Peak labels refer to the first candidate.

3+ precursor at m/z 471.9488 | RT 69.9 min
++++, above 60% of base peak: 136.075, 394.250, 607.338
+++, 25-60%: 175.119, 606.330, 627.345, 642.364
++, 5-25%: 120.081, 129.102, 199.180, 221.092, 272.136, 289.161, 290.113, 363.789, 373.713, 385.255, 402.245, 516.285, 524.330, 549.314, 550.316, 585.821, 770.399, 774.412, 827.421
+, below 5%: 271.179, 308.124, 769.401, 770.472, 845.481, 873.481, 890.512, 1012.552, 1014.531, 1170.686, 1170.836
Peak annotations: y1 175.119; y3 385.255; y4^2 271.179; y6^2 394.250; y8^2 516.285; b5 627.345; b6 774.412; b7 873.481; y4-17 524.330; y6-17 770.472; y8-17 1014.531; y9-17^2 585.821; y10-17^2 642.364; b8-17 1012.552; a2 199.180; a7 845.481; immonium F 120.081
Proposed sequence: LLREDFVRPLR
Reliability: confident, 99%
Modifications: none
Formula: C64H108N20O16
Calculated mass: 1412.8252 Da
Intensity explained: 44%
Bonds covered: 6 of 10
Taxon: Homo sapiens
Order not shown by the fragments: L1-R3, E4-D5, P9-L10

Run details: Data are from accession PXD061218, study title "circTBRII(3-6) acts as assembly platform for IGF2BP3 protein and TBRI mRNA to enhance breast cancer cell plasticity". The specimen is from Homo sapiens. Sample details: strain: MDA-MB-231; material: cell lysate; extract: RNA pull-down with biotinylated antisense probe, on-bead tryptic digest. Peptides were produced with trypsin as the protease. Acquired on Orbitrap Exploris 480 with HCD.